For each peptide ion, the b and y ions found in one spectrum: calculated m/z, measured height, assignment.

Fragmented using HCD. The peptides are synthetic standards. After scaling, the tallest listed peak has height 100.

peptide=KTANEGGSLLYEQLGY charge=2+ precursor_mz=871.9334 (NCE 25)
> (182.081 | 25) (y1)
> (230.150 | 2) (b2)
> (239.103 | 30) (y2)
> (301.187 | 4) (b3)
> (352.187 | 47) (y3)
> (415.230 | 5) (b4)
> (480.245 | 27) (y4)
> (486.261 | 11) (b10++)
> (544.273 | 13) (b5)
> (567.793 | 20) (b11++)
> (601.294 | 5) (b6)
> (609.288 | 16) (y5)
> (632.314 | 44) (b12++)
> (658.315 | 7) (b7)
> (696.344 | 87) (b13++)
> (745.348 | 12) (b8)
> (752.886 | 82) (b14++)
> (772.351 | 23) (y6)
> (781.396 | 22) (b15++)
> (858.432 | 34) (b9)
> (885.435 | 8) (y7)
> (971.516 | 100) (b10)
> (1134.579 | 49) (b11)
> (1263.622 | 30) (b12)
> (1391.680 | 26) (b13)

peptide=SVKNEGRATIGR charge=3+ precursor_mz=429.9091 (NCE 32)
> (175.119 | 3) (y1)
> (187.108 | 4) (b2)
> (232.140 | 1) (y2)
> (337.209 | 1) (y6++)
> (345.224 | 1) (y3)
> (365.720 | 13) (y7++)
> (386.209 | 1) (b7++)
> (429.246 | 1) (b4)
> (430.241 | 16) (y8++)
> (446.272 | 2) (y4)
> (472.251 | 1) (b9++)
> (487.262 | 59) (y9++)
> (517.309 | 3) (y5)
> (528.793 | 1) (b10++)
> (551.310 | 100) (y10++)
> (557.304 | 2) (b11++)
> (558.288 | 1) (b5)
> (600.844 | 3) (y11++)
> (730.432 | 1) (y7)
> (771.411 | 1) (b7)
> (842.448 | 1) (b8)

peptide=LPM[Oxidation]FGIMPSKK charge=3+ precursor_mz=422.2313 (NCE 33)
> (147.113 | 18) (y1)
> (211.144 | 25) (b2)
> (230.150 | 12) (y4++)
> (275.208 | 16) (y2)
> (295.670 | 2) (y5++)
> (358.180 | 2) (b3)
> (362.240 | 17) (y3)
> (459.293 | 100) (y4)
> (505.248 | 3) (b4)
> (527.775 | 3) (y9++)
> (562.269 | 30) (b5)
> (590.333 | 7) (y5)
> (675.353 | 15) (b6)
> (760.439 | 3) (y7)
> (907.507 | 2) (y8)
> (1054.542 | 3) (y9)

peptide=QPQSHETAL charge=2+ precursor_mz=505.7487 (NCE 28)
> (132.102 | 100) (y1)
> (203.139 | 58) (y2)
> (226.119 | 3) (b2)
> (304.187 | 11) (y3)
> (393.193 | 2) (y7++)
> (404.683 | 5) (b7++)
> (433.229 | 4) (y4)
> (440.201 | 15) (b8++)
> (441.719 | 9) (y8++)
> (570.288 | 5) (y5)
> (657.320 | 17) (y6)
> (707.311 | 3) (b6)
> (785.379 | 10) (y7)
> (808.358 | 3) (b7)
> (879.396 | 5) (b8)
> (882.432 | 4) (y8)

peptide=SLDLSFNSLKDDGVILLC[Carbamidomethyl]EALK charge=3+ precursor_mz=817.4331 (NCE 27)
> (147.113 | 62) (y1)
> (201.123 | 51) (b2)
> (260.197 | 32) (y2)
> (316.150 | 71) (b3)
> (331.234 | 13) (y3)
> (367.199 | 23) (y6++)
> (429.234 | 18) (b4)
> (460.277 | 17) (y4)
> (516.266 | 17) (b5)
> (620.307 | 74) (y5)
> (696.836 | 16) (b13++)
> (733.391 | 97) (y6)
> (746.370 | 28) (b14++)
> (846.475 | 100) (y7)
> (894.482 | 19) (y16++)
> (959.559 | 83) (y8)
> (968.016 | 21) (y17++)
> (1011.532 | 45) (y18++)
> (1068.074 | 25) (y19++)
> (1105.589 | 17) (b10)
> (1115.649 | 17) (y10)
> (1125.588 | 73) (y20++)
> (1392.664 | 19) (b13)
> (1491.733 | 24) (b14)

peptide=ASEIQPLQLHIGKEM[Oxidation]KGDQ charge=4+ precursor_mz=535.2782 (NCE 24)
> (147.076 | 3) (y1)
> (159.076 | 14) (b2)
> (262.103 | 1) (y2)
> (288.119 | 18) (b3)
> (386.857 | 1) (y10+++)
> (401.203 | 8) (b4)
> (424.552 | 1) (y11+++)
> (447.220 | 1) (y4)
> (454.711 | 1) (y8++)
> (467.238 | 2) (y12+++)
> (504.933 | 2) (y13+++)
> (511.253 | 5) (y9++)
> (529.262 | 4) (b5)
> (537.284 | 100) (y14+++)
> (579.782 | 3) (y10++)
> (579.970 | 11) (y15+++)
> (594.255 | 1) (y5)
> (617.665 | 13) (y16+++)
> (626.314 | 1) (b6)
> (636.324 | 5) (y11++)
> (660.679 | 4) (y17+++)
> (664.679 | 1) (b18+++)
> (689.690 | 4) (y18+++)
> (700.354 | 7) (y12++)
> (723.298 | 1) (y6)
> (756.896 | 3) (y13++)
> (805.422 | 67) (y14++)
> (869.451 | 4) (y15++)
> (908.414 | 1) (y8)
> (925.993 | 1) (y16++)
> (1021.498 | 1) (y9)

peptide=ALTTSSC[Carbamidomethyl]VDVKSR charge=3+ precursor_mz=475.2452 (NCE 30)
> (175.119 | 18) (y1)
> (185.128 | 49) (b2)
> (245.161 | 21) (y4++)
> (262.151 | 21) (y2)
> (286.176 | 4) (b3)
> (352.208 | 4) (y6++)
> (390.246 | 24) (y3)
> (432.224 | 16) (y7++)
> (475.740 | 100) (y8++)
> (489.314 | 31) (y4)
> (519.256 | 80) (y9++)
> (561.288 | 4) (b6)
> (569.780 | 55) (y10++)
> (604.341 | 57) (y5)
> (620.304 | 82) (y11++)
> (625.308 | 19) (b12++)
> (703.410 | 35) (y6)
> (820.387 | 7) (b8)
> (863.440 | 24) (y7)
> (950.472 | 32) (y8)
> (1037.504 | 42) (y9)

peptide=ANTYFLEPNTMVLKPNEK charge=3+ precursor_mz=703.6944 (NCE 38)
> (147.113 | 11) (y1)
> (186.087 | 46) (b2)
> (276.155 | 8) (y2)
> (287.135 | 25) (b3)
> (390.198 | 15) (y3)
> (479.773 | 2) (y8++)
> (487.251 | 100) (y4)
> (530.297 | 2) (y9++)
> (587.318 | 6) (y10++)
> (615.346 | 32) (y5)
> (635.845 | 24) (y11++)
> (728.430 | 25) (y6)
> (827.499 | 20) (y7)
> (958.539 | 10) (y8)
> (1059.587 | 9) (y9)
> (1173.630 | 2) (y10)
> (1270.682 | 14) (y11)